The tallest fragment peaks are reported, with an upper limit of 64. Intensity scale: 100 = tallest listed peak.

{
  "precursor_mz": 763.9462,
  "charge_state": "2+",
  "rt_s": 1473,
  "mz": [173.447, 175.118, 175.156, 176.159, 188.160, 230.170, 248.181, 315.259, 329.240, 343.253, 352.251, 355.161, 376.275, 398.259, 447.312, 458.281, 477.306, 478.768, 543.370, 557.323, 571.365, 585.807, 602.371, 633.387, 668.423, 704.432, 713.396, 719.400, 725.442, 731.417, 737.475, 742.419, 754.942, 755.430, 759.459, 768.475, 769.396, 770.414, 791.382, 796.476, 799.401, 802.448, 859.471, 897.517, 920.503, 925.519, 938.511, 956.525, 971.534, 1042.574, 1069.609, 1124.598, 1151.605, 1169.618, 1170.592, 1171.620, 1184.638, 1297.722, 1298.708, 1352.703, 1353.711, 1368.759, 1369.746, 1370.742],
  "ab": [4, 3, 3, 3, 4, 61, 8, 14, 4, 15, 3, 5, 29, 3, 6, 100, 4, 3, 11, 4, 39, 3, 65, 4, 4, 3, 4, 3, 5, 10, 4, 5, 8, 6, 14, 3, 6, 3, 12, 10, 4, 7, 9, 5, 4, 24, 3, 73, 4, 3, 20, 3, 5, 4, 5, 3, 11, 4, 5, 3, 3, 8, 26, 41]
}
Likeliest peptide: [TMT6plex]-IDLPGAEPEK[TMT6plex]
Reliability: near certain
Modified residues: a TMT 6/10/11-plex tag on the N-terminus and a TMT 6/10/11-plex tag on K10
Calculated mass: 1525.8758 Da
Intensity explained: 70%
Cleavages seen: 8 of 9
Taxon: Arabidopsis thaliana
Residues the ladder does not order: P8-E9
Peak labels: 230.17 (intact tag), 315.26 (a1), 343.25 (b1), 355.16 (int. PGAE), 376.28 (y1), 458.28 (b2), 478.77 (y7²⁺), 543.37 (a3), 571.37 (b3), 602.37 (y3), 668.42 (b4), 713.40 (y4-H2O), 725.44 (b5), 731.42 (y4), 754.94 (precursor-H2O²⁺), 755.43 (precursor-NH3²⁺), 796.48 (b6), 802.45 (y5), 859.47 (y6), 925.52 (b7), 938.51 (y7-H2O), 956.53 (y7), 1069.61 (y8), 1151.61 (b9), 1184.64 (y9)

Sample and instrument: The sample is from Arabidopsis thaliana. Conditions of this sample: material: seedling. Protease for the digest: trypsin. Measured on Q Exactive (HCD).